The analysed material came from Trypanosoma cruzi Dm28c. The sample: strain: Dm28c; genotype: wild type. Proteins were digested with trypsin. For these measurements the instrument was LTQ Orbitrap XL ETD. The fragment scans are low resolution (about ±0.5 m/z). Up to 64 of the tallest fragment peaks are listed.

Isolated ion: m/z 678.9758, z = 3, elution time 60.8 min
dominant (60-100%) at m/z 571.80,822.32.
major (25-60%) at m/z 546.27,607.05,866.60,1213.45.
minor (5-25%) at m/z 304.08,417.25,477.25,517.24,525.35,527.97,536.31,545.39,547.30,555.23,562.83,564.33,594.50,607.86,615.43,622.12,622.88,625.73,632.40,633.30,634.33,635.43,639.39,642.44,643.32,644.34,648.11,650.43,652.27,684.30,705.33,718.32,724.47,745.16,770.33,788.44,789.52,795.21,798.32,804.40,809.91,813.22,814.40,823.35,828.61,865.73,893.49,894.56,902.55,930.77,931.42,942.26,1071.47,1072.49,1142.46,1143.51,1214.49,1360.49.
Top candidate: TPQDIEEEEAAFEELER, probability 99%
Modified residues: none
Calculated mass: 2033.9066 Da
Mass error: -0.5 ppm
Intensity explained: 63%
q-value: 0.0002
Protein match: Chorein N-terminal domain-containing protein (TCDM_08064, V5BHK6)
Taxon: Trypanosoma cruzi
Precursor neutral mass: 2033.906 Da
Marked peaks:
304.08 → y2
417.25 → y3
536.31 → b9^2+
546.27 → y4
555.23 → b5
562.83 → b10-H2O^2+
571.80 → b10^2+
684.30 → b6
745.16 → b13^2+
788.44 → y13-H2O^2+
804.40 → y6-H2O
809.91 → b14^2+
813.22 → b7
822.32 → y6
823.35 → y6 13C
866.60 → b15^2+
893.49 → y7
894.56 → y7 13C
930.77 → b16^2+
942.26 → b8
1071.47 → b9
1072.49 → b9 13C
1142.46 → b10
1143.51 → b10 13C
1213.45 → b11
1214.49 → b11 13C
1360.49 → b12